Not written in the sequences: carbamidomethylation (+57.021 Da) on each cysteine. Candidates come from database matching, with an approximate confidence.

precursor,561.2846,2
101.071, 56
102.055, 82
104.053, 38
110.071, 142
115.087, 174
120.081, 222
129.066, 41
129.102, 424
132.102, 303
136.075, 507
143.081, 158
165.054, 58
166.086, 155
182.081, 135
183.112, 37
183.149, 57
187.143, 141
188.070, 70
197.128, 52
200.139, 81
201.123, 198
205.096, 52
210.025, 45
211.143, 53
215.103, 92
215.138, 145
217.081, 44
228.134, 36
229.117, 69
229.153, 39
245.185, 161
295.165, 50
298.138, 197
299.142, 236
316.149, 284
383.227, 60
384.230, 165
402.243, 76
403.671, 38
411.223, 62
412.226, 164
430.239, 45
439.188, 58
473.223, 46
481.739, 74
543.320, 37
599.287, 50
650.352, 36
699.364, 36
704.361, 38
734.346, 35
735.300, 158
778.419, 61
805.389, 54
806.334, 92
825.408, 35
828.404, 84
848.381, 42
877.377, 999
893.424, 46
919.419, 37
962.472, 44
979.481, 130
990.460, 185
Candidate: AAGQRDYDLL
Confidence in the match: more likely than not
Alternatives: none close
Assigned peaks:
m/z 877.377: b8
m/z 136.075: immonium Y
m/z 132.102: y1
m/z 990.460: b9
m/z 115.087: a2
m/z 245.185: y2
m/z 143.081: b2
m/z 979.481: y8
m/z 439.188: b8++
m/z 101.071: immonium Q
m/z 599.287: b6
m/z 962.472: a9

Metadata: Sample origin: Homo sapiens. Conditions of this sample: material: prefrontal cortex, sarkosyl-insoluble filament extract; clinical group: FTLD-TDP type C; extract: sarkosyl-insoluble, chymotrypsin digest; fraction: 1. Digestion was done with chymotrypsin. Note that the data were acquired on Q Exactive Plus with HCD fragmentation.